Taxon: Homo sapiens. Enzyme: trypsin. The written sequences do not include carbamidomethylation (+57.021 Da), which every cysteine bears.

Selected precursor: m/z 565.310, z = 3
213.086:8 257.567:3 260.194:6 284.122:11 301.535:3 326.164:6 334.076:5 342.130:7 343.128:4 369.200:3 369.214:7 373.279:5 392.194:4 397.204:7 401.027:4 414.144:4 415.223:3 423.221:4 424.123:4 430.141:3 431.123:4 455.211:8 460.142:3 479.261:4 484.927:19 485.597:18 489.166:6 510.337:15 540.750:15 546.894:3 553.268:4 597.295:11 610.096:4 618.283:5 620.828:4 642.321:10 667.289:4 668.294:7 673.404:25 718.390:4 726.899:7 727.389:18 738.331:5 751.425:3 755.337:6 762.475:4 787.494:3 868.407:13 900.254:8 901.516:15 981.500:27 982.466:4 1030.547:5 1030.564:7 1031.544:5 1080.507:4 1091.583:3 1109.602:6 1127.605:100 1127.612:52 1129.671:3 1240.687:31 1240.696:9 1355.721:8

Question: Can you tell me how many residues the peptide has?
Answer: The peptide is 15 residues long.

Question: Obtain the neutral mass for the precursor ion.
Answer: That works out to 1692.908 Da: (m/z − 1.00728) × 3.

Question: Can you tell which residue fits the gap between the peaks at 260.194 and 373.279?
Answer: It works out to 113.085, which fits leucine or isoleucine (L/I) (residue mass 113.084).

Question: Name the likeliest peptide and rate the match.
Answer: GLAPDLPEDLYHLIK (prob. 0.99)

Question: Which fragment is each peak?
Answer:
y(2)	260.194
int. APD	284.122
int. PED	342.130
y(3)	373.279
int. PDLP	423.221
int. DLPE	455.211
y(12)(3+)	484.927
y(4)	510.337
y(5)	673.404
y(12)-17(2+)	718.390
y(12)(2+)	726.899
int. PEDLYH	755.337
y(7)	901.516
y(8)	1030.564
y(9)-18	1109.602
y(9)	1127.612
y(10)	1240.696
y(11)	1355.721